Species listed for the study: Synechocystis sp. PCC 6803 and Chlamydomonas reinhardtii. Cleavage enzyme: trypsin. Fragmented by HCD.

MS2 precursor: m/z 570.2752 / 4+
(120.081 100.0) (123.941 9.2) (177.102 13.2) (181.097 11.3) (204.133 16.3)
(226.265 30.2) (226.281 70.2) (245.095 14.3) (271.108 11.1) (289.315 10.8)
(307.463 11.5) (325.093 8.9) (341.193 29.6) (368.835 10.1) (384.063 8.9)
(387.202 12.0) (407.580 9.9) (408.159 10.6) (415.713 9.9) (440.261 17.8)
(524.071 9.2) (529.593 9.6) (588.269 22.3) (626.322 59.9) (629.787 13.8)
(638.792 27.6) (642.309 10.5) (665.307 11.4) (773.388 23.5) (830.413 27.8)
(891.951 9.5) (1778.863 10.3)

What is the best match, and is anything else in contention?
M[Oxidation]PYAGRPPM[Oxidation]AATATGFGEVHGK, 0.99

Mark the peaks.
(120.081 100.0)[Imm-F] (123.941 9.2)[?] (177.102 13.2)[?] (181.097 11.3)[b2-CH4SO] (204.133 16.3)[y2]
(226.265 30.2)[?] (226.281 70.2)[?] (245.095 14.3)[b2] (271.108 11.1)[?] (289.315 10.8)[?]
(307.463 11.5)[?] (325.093 8.9)[?] (341.193 29.6)[y3] (368.835 10.1)[?] (384.063 8.9)[?]
(387.202 12.0)[y7^2+] (407.580 9.9)[?] (408.159 10.6)[b3] (415.713 9.9)[y8^2+] (440.261 17.8)[y4]
(524.071 9.2)[?] (529.593 9.6)[y16^3+] (588.269 22.3)[b11^2+] (626.322 59.9)[y6] (629.787 13.8)[b12-H2O^2+]
(638.792 27.6)[b12^2+] (642.309 10.5)[?] (665.307 11.4)[b13-H2O^2+] (773.388 23.5)[y7] (830.413 27.8)[y8]
(891.951 9.5)[?] (1778.863 10.3)[?]

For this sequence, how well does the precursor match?
The mass error is +2.0 ppm, as the calculated m/z is 570.2740.

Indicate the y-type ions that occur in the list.
y2, y3, y4, y6, y7, y8 and y16.

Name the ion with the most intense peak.
You are looking at Imm-F at m/z 120.081, which corresponds to the immonium ion of phenylalanine.